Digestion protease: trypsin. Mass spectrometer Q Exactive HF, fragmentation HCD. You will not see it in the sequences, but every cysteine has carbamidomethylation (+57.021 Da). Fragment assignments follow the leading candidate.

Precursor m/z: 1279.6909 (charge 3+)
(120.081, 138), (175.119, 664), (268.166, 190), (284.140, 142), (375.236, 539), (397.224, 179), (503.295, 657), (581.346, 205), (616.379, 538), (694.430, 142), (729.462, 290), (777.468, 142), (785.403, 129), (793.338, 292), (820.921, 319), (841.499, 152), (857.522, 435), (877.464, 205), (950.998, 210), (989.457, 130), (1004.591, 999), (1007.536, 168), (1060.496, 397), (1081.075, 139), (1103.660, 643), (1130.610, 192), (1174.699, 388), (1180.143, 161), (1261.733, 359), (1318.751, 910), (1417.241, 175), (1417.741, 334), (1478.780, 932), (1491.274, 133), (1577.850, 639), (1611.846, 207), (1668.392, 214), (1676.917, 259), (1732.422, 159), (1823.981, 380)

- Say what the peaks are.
  y1 = 175.119; y3 = 375.236; y4 = 503.295; y5 = 616.379; y6 = 729.462; y7 = 857.522; y8 = 1004.591; y9 = 1103.660; y10 = 1174.699; y11 = 1261.733; y12 = 1318.751; y13 = 1478.780; y14 = 1577.850; y15 = 1676.917; y16 = 1823.981; b6 = 793.338; b8 = 989.457; b9 = 1060.496; b13(2+) = 785.403; b14(2+) = 820.921; b15(2+) = 877.464; b16(2+) = 950.998; b17(2+) = 1007.536; b18(2+) = 1081.075; b19(2+) = 1130.610; b20(2+) = 1180.143; b25(2+) = 1417.241; int PVA = 268.166; int PW = 284.140; int PWL = 397.224; int PWLLA = 581.346; int PWLLAL = 694.430; Imm-F = 120.081; b25(2+)+i = 1417.741

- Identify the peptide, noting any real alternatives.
  EKEDQYPVAPWLLALFIFVVCGSAVFQIIQSIR (confidence 99%)

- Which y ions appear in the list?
  y1, y3, y4, y5, y6, y7, y8, y9, y10, y11, y12, y13, y14, y15 and y16.

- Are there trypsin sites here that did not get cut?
  The sequence shows 1: after K2.

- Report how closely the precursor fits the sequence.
  Expected m/z 1279.6865; deviation +3.5 ppm.